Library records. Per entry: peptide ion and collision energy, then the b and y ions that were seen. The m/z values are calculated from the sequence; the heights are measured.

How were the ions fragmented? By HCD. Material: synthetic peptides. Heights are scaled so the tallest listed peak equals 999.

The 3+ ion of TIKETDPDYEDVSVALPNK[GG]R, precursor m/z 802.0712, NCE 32
BEGIN PEAKS
1. 175.119, 40 = y1
2. 215.139, 60 = b2
3. 314.680, 90 = y4(2+)
4. 371.222, 30 = y5(2+)
5. 472.277, 30 = b4
6. 532.251, 30 = b9(2+)
7. 573.324, 40 = b5
8. 596.772, 30 = b10(2+)
9. 628.353, 999 = y4
10. 654.286, 50 = b11(2+)
11. 688.351, 180 = b6
12. 703.820, 50 = b12(2+)
13. 741.437, 320 = y5
14. 747.336, 60 = b13(2+)
15. 812.474, 699 = y6
16. 900.431, 140 = b8
17. 911.542, 180 = y7
18. 998.574, 420 = y8
19. 1063.494, 60 = b9
20. 1097.643, 30 = y9
21. 1212.670, 50 = y10
22. 1307.564, 180 = b11
END PEAKS

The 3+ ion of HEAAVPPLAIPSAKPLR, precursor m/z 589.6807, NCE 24
BEGIN PEAKS
1. 175.119, 10 = y1
2. 267.109, 190 = b2
3. 303.156, 110 = b6(2+)
4. 338.146, 30 = b3
5. 351.682, 170 = b7(2+)
6. 384.740, 709 = y7(2+)
7. 408.224, 230 = b8(2+)
8. 409.183, 50 = b4
9. 441.282, 100 = y8(2+)
10. 443.743, 539 = b9(2+)
11. 476.801, 30 = y9(2+)
12. 500.285, 80 = b10(2+)
13. 508.251, 330 = b5
14. 513.351, 20 = y4
15. 581.869, 20 = y11(2+)
16. 605.304, 20 = b6
17. 630.395, 529 = y12(2+)
18. 671.420, 40 = y6
19. 679.930, 50 = y13(2+)
20. 715.448, 40 = y14(2+)
21. 750.967, 250 = y15(2+)
22. 768.473, 999 = y7
23. 881.557, 40 = y8
24. 886.478, 370 = b9
25. 952.594, 50 = y9
26. 999.562, 170 = b10
27. 1162.731, 20 = y11
28. 1259.783, 20 = y12
END PEAKS

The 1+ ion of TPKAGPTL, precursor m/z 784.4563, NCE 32
BEGIN PEAKS
1. 199.108, 270 = b2
2. 327.203, 779 = b3
3. 330.202, 240 = y3
4. 398.240, 999 = b4
5. 455.261, 649 = b5
6. 586.356, 779 = y6
7. 683.409, 599 = y7
END PEAKS

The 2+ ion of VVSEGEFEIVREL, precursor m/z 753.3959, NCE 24
BEGIN PEAKS
1. 132.102, 10 = y1
2. 199.144, 999 = b2
3. 261.145, 60 = y2
4. 286.176, 220 = b3
5. 415.219, 120 = b4
6. 417.246, 659 = y3
7. 472.240, 50 = b5
8. 516.314, 450 = y4
9. 546.290, 20 = y9(2+)
10. 601.283, 120 = b6
11. 610.812, 30 = y10(2+)
12. 623.327, 110 = b11(2+)
13. 629.398, 290 = y5
14. 654.328, 370 = y11(2+)
15. 687.849, 170 = b12(2+)
16. 703.862, 80 = y12(2+)
17. 748.351, 50 = b7
18. 758.441, 290 = y6
19. 877.394, 80 = b8
20. 905.509, 390 = y7
21. 990.478, 90 = b9
22. 1034.552, 120 = y8
23. 1089.546, 80 = b10
24. 1091.573, 430 = y9
25. 1220.616, 140 = y10
26. 1245.647, 60 = b11
27. 1307.648, 869 = y11
28. 1406.716, 30 = y12
END PEAKS